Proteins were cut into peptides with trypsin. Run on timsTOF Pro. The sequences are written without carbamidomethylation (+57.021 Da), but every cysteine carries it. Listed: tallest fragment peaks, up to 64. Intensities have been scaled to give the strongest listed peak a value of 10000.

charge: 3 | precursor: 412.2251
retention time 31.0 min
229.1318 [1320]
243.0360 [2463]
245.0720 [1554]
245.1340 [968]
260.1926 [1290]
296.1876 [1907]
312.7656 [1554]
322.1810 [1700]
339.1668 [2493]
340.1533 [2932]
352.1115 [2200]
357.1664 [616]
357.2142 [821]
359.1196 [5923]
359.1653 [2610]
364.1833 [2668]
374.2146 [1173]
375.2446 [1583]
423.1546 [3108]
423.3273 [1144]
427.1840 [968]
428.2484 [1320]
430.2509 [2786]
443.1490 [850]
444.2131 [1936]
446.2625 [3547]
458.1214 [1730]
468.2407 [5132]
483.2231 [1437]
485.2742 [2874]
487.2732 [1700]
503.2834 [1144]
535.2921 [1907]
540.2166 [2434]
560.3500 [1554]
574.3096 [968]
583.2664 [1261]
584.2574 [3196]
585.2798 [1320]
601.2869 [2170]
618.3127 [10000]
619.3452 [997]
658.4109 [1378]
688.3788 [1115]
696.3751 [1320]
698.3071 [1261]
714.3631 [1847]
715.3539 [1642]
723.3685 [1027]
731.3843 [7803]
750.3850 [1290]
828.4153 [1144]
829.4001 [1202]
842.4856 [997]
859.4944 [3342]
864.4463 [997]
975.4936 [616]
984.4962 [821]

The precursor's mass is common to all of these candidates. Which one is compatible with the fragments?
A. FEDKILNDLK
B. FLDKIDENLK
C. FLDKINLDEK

FLDKIDENLK (B). b and y ions that find a matching peak: 3 for A, 7 for B and 4 for C.

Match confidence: 0.98
Peak annotations:
y2	260.1926
y3-NH3	357.2142
internal-DEN	359.1196
y7++	430.2509
y4-H2O	485.2742
y4	503.2834
y9-H2O++	535.2921
y5-NH3	601.2869
y5	618.3127
y6-NH3	714.3631
b6-NH3	715.3539
y6	731.3843
y7	859.4944
b8	975.4936